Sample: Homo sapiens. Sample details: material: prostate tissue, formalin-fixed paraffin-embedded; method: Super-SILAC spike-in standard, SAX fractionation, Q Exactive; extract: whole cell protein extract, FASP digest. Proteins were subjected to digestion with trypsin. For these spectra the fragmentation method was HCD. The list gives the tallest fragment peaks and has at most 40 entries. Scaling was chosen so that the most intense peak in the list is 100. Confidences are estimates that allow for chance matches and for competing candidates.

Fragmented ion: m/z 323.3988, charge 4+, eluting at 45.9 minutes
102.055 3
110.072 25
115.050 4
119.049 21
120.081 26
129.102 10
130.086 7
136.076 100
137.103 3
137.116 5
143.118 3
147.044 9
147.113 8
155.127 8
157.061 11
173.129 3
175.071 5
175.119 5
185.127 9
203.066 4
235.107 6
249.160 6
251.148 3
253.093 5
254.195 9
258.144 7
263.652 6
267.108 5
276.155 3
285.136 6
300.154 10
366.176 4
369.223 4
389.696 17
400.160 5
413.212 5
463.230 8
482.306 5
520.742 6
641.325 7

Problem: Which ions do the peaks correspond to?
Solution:
- 147.11: y1 +K
- 276.16: y2 +E
- 413.21: y3 +H
- 263.65: y4^2+ +L
- 641.33: y5 +D
- 389.70: y6^2+ +H
- 463.23: y7^2+ +F
- 520.74: y8^2+ +D
- 129.10: y1-H2O
- 130.09: y1-NH3
- 258.14: y2-H2O
- 175.07: int. SD-CO
- 203.07: int. SD
- 251.15: int. LH
- 253.09: int. HD
- 267.11: int. HE
- 285.14: int. FH
- 366.18: int. HDL
- 400.16: int. DFH
- 102.06: Imm-E
- 110.07: Imm-H
- 120.08: Imm-F
- 136.08: Imm-Y

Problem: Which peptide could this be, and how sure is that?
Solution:
1. YSDFHDLHEK | 99%

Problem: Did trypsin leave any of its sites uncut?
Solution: Zero.

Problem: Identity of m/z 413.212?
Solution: mz=413.212; ion=y3; description=the last 3 residues (HEK), charge 1+

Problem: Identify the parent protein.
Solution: Nischarin (NISCH, Q9Y2I1), residues 50 to 59.